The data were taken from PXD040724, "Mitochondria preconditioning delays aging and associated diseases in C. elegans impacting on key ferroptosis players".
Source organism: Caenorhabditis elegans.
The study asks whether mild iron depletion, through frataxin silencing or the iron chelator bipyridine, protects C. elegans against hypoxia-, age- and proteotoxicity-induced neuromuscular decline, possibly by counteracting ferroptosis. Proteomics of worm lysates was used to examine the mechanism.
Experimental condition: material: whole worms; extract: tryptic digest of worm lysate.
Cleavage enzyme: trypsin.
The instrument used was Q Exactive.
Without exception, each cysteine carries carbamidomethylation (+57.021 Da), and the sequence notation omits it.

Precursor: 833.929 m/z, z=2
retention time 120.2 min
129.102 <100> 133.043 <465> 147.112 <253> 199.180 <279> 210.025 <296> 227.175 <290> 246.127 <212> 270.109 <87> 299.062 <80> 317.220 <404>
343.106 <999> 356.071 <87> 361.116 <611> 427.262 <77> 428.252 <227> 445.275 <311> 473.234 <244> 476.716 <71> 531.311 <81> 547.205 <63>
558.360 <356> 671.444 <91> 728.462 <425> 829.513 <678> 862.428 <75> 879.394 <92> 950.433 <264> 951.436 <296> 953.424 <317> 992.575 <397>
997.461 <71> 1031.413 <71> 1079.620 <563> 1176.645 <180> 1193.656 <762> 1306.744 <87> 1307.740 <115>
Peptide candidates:
1. EACLNSYTGIIQGLK (99%)
Modified residues: only the fixed ones | Chemical formula: C72H119N19O24S | Theoretical neutral mass: 1665.8396 Da | Cleavages seen: 11 of 14 | Protein match: Importin N-terminal domain-containing protein (imb-1, Q9BIB8) | Protein's organism: Caenorhabditis elegans | Neutral mass: 1665.843 Da | Order not fixed by the main ion series: E1-C3, G13-L14
Labelled peaks: y1 (147.11), y3 (317.22), y4 (445.28), y5 (558.36), y6 (671.44), y7 (728.46), y8 (829.51), y9 (992.58), y10 (1079.62), y11 (1193.66), y12 (1306.74), b3 (361.12), y1-18 (129.10), y4-17 (428.25), y10-18^2+ (531.31), y11-17 (1176.65), b3-18 (343.11), internal II-28 (199.18), internal II (227.18), Imm-C(cam) (133.04), y12 M+1 (1307.74)